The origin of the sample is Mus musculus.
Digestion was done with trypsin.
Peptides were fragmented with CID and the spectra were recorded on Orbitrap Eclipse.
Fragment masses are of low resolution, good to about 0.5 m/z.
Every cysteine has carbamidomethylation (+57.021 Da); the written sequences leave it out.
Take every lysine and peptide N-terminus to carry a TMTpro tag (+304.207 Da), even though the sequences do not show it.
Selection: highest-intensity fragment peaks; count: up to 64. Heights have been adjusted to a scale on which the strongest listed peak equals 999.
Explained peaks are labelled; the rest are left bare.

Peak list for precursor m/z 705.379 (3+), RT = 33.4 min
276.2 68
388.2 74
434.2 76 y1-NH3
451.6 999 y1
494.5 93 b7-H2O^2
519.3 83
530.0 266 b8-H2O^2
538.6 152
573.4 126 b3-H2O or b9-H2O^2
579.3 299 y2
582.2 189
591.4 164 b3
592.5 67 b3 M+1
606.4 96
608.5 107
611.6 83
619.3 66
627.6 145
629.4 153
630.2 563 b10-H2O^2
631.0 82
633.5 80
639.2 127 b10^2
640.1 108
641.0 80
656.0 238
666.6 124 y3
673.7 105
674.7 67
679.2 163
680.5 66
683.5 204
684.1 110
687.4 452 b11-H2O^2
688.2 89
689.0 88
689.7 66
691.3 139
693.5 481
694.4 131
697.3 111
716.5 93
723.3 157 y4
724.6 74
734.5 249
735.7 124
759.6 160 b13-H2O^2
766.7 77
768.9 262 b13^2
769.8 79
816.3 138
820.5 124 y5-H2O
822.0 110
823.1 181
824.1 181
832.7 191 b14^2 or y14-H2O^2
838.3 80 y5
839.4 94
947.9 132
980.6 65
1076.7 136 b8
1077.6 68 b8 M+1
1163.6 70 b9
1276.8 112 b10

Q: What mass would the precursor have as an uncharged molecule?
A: 2113.115 Da, the result of (m/z minus 1.00728) times 3.

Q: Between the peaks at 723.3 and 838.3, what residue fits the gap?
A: The spacing comes out at 115.0. That corresponds to aspartate (D), residue mass 115.0.

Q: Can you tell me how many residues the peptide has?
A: 15 residues long.

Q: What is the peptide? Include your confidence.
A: QASPETSASLDGSQK
Estimated confidence: confident